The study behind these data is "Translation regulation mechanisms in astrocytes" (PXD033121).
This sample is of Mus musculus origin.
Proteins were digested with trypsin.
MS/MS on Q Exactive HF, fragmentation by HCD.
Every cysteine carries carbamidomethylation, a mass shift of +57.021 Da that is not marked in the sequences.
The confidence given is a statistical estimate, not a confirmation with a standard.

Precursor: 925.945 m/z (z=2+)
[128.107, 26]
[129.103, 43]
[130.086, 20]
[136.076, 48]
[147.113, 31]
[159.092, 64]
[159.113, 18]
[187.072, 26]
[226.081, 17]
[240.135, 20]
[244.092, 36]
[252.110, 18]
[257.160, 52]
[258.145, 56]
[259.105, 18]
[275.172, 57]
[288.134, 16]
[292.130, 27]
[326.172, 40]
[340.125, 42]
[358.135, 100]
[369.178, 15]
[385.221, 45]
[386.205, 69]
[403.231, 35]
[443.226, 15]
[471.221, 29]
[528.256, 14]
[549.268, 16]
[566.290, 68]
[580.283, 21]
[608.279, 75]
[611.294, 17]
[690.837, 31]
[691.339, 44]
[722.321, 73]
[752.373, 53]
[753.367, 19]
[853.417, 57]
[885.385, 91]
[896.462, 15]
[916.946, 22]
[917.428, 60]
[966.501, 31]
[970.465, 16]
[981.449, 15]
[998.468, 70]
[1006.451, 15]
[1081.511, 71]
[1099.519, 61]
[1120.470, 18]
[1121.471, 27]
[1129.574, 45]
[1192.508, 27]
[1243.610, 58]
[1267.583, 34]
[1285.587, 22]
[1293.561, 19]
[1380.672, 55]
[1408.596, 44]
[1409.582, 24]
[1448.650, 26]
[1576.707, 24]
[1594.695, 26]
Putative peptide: [Formyl]-ASGNIHNYLTWYQQK
Chance of being right: 85%
Mods: formylation on the N-terminus
Elemental formula: C84H119N23O25
Calculated mass: 1849.8747 Da
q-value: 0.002
Protein: LC protein (LC, A0A0C6EL31)
Residues: 45-59
Neutral mass: 1849.875 Da
Annotation:
y1-18	129.103
y1-17	130.086
imm(Y)	136.076
y1	147.113
imm(W)	159.092
b2	187.072
b3-18	226.081
b3	244.092
internal HN	252.110
y2-18	257.160
y2-17	258.145
internal SGN	259.105
y2	275.172
internal TW	288.134
internal YQ	292.130
b4-18	340.125
b4	358.135
y3-18	385.221
y3-17	386.205
y3	403.231
a5	443.226
b5	471.221
internal IHNY	528.256
y4-17	549.268
y4	566.290
a6	580.283
b6	608.279
y10(2+)	690.837
y10(2+) iso1	691.339
b7	722.321
y5	752.373
y6	853.417
b8	885.385
precursor-18(2+)	916.946
precursor-17(2+)	917.428
y7	966.501
b9-17	981.449
b9	998.468
b10-18	1081.511
b10	1099.519
y8	1129.574
y9	1243.610
b11-18	1267.583
b11	1285.587
y10	1380.672
b12	1448.650
b13	1576.707